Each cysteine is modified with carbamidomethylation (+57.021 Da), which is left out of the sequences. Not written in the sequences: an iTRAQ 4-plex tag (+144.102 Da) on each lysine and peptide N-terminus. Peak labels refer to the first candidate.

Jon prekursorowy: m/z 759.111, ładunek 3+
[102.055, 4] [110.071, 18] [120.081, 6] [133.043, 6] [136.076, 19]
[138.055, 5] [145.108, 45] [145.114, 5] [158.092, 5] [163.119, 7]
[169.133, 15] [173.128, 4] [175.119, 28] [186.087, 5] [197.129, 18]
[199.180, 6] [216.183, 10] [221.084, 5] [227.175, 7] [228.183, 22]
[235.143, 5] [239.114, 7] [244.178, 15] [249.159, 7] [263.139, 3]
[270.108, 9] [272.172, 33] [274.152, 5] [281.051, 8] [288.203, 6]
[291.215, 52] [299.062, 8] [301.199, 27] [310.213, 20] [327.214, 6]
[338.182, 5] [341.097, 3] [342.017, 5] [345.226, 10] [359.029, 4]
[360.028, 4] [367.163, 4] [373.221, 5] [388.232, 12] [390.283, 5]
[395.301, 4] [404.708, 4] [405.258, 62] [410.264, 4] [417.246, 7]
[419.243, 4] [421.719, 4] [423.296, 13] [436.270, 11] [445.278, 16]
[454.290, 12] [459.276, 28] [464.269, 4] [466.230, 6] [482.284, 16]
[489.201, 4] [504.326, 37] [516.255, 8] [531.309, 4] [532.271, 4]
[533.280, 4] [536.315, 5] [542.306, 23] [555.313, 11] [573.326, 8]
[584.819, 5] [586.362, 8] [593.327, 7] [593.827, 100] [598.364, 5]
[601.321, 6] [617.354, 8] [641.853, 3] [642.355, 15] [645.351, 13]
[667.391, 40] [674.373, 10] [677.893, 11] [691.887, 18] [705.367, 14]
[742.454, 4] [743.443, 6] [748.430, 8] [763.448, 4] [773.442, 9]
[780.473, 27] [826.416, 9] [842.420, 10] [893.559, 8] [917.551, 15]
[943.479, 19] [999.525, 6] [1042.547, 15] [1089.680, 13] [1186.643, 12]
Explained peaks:
291.22 y(1) +K
405.26 y(2) +N
504.33 y(3) +V
667.39 y(4) +Y
780.47 y(5) +L
893.56 y(6) +I
1089.68 y(8) +PV
244.18 b(1) +V
345.23 b(2) +T
482.28 b(3) +H
645.35 b(4) +Y
917.55 b(5) +K
459.28 b(5)^2
536.32 b(7)^2 +PG
1186.64 b(8) +D
593.83 b(8)^2
642.36 b(9)^2 +P
691.89 b(10)^2 +V
748.43 b(11)^2 +I
388.23 y(2)-NH3
763.45 y(5)-NH3
327.21 b(2)-H2O
584.82 b(8)-H2O^2
216.18 a(1)
454.29 a(3)
617.35 a(4)
169.13 int. PV-CO
197.13 int. PV
199.18 int. IL-CO
227.18 int. IL
235.14 int. YV-CO
239.11 int. TH
263.14 int. YV
270.11 int. PGD
310.21 int. PVI
367.16 int. PGDP
423.30 int. PVIL
436.27 int. YK
466.23 int. PGDPV
542.31 int. KPGD
573.33 int. HYK
586.36 int. PVILY
674.37 int. THYK
110.07 imm(H)
136.08 imm(Y)
145.11 whole tag
Call: VTHYKPGDPVILYVNK
Assignment confidence: firm, 99%
Not ruled out: nothing close
PTMs: only the fixed ones
Formula: C99[13C]9H171N24[15N]3O26
Intensity explained: 65%
Bond coverage: 14 of 15
Cleavage: one end was not made by the enzyme

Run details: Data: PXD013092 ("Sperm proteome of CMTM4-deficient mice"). The origin of the sample is Mus musculus. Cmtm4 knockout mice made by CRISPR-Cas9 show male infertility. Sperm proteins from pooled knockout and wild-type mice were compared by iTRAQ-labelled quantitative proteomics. Experimental condition: material: sperm; itraq mix: Cmtm4 knockout and wild type. Proteins were proteolysed with trypsin. The instrument in this experiment was Q Exactive.